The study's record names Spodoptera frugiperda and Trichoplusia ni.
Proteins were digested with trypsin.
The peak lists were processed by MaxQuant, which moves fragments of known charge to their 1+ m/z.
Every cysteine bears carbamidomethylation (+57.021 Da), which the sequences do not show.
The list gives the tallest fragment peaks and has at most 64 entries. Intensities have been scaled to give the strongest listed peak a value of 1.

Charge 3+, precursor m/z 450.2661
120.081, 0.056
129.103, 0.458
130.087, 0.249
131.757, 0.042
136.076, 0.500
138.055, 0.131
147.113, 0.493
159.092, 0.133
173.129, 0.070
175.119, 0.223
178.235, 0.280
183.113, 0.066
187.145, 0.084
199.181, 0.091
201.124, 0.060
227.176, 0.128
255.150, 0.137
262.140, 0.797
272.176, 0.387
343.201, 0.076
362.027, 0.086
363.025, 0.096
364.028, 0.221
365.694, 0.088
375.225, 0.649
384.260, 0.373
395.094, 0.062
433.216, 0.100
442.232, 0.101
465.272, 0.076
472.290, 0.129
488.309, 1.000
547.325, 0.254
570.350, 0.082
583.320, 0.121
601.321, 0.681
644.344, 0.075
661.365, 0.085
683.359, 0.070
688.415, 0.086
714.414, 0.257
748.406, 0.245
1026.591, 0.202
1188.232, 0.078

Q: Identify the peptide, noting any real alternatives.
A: KLAAYNSIILDK
Estimated confidence: high

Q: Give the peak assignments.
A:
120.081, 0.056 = unknown
129.103, 0.458 = y1-18
130.087, 0.249 = y1-17
131.757, 0.042 = unknown
136.076, 0.500 = immonium Y
138.055, 0.131 = unknown
147.113, 0.493 = y1
159.092, 0.133 = unknown
173.129, 0.070 = internal-SI-28
175.119, 0.223 = unknown
178.235, 0.280 = unknown
183.113, 0.066 = internal-SI-18
187.145, 0.084 = unknown
199.181, 0.091 = internal-II-28
201.124, 0.060 = internal-SI
227.176, 0.128 = internal-II
255.150, 0.137 = unknown
262.140, 0.797 = y2
272.176, 0.387 = unknown
343.201, 0.076 = unknown
362.027, 0.086 = unknown
363.025, 0.096 = unknown
364.028, 0.221 = unknown
365.694, 0.088 = unknown
375.225, 0.649 = y3
384.260, 0.373 = b4
395.094, 0.062 = unknown
433.216, 0.100 = unknown
442.232, 0.101 = unknown
465.272, 0.076 = unknown
472.290, 0.129 = unknown
488.309, 1.000 = y4
547.325, 0.254 = b5
570.350, 0.082 = unknown
583.320, 0.121 = unknown
601.321, 0.681 = unknown
644.344, 0.075 = b6-17
661.365, 0.085 = b6
683.359, 0.070 = unknown
688.415, 0.086 = unknown
714.414, 0.257 = unknown
748.406, 0.245 = b7
1026.591, 0.202 = unknown
1188.232, 0.078 = unknown

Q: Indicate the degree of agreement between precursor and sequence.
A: The calculated m/z is 450.2660, so the error is +0.2 ppm.

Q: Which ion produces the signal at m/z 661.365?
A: For m/z 661.365, the assignment is b6: the first 6 residues (KLAAYN), charge 1+.

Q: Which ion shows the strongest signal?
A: The ion observed at m/z 488.309 is y4. It represents the last 4 residues (ILDK), charge 1+.

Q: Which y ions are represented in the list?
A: y1, y2, y3 and y4.